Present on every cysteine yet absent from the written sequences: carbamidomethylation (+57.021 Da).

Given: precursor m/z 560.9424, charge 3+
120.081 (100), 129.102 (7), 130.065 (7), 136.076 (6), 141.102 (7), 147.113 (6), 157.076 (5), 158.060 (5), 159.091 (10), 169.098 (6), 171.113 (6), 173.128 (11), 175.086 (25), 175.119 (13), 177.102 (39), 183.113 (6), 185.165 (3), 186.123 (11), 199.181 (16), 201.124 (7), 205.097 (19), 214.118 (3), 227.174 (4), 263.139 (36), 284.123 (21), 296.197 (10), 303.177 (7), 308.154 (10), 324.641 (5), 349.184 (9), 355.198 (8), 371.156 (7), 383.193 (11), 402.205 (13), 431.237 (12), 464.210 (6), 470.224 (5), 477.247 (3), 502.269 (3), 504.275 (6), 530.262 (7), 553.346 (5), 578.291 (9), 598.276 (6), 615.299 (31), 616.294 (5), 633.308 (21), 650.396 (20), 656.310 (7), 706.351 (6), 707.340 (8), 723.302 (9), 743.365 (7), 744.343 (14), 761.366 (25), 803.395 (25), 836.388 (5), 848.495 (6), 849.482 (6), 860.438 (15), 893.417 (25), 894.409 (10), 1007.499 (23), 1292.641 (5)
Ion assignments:
  175.119 y1
  303.177 y2
  431.237 y3
  633.308 y4
  761.366 y5
  860.438 y6
  1007.499 y7
  1292.641 y10
  205.097 b2
  615.299 y4-H2O
  744.343 y5-NH3
  803.395 y13-H2O++
  656.310 b7-H2O
  177.102 a2
  141.102 int. PA-CO
  169.098 int. PA
  284.123 int. PAD
  371.156 int. SPAD
  383.193 int. PADV
  530.262 int. PADVF
  120.081 F immonium
  159.091 W immonium
Peptide: GFSPADVFVQW(ox)QQR (highly likely, 90%)
Modifications: oxidation on W11 | Chemical formula: C77H109N21O22 | Theoretical neutral mass: 1679.8056 Da | Precursor error: -0.1 ppm | Matched intensity: 53% | Backbone bonds with an ion: 9 of 13 | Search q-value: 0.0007 | Stretches of unproven order: G1-F2, S3-P4, A5-V7

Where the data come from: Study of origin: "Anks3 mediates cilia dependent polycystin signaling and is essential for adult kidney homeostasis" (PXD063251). The biological source of the sample is Mus musculus. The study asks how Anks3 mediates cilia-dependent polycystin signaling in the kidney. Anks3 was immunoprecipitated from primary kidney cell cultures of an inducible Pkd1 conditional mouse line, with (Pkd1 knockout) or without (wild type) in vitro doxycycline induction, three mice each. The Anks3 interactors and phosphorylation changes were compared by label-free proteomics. Recorded for this sample: strain: Pkd1 flox/flox; Pax8rtTA; TetOCre; material: primary kidney cell culture; extract: anti-Anks3 immunoprecipitate, 75 kDa gel band. The proteins had been digested by trypsin. For these measurements the instrument was Q Exactive Plus.